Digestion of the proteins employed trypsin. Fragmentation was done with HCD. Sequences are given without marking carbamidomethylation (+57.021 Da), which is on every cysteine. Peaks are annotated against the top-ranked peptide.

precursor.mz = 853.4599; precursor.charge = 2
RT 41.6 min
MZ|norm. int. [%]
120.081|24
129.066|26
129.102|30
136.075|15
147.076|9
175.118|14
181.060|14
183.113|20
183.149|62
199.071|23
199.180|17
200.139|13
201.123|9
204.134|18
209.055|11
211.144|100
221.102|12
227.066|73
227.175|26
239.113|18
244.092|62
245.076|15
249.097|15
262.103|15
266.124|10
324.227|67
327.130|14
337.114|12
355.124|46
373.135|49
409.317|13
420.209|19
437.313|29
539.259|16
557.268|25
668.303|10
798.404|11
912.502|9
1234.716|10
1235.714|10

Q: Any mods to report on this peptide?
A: No, nothing to report.

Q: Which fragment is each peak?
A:
204.134,y2
420.209,y4
557.268,y5
798.404,y7
1234.716,y11
245.076,b2
373.135,b3
129.102,y1-H2O
539.259,y5-H2O
668.303,y6-NH3
227.066,b2-H2O
355.124,b3-H2O
324.227,internal PLI
437.313,internal PLII
1235.714,y11 iso1

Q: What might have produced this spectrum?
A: EDQVPLIIIQHTDGK (secure)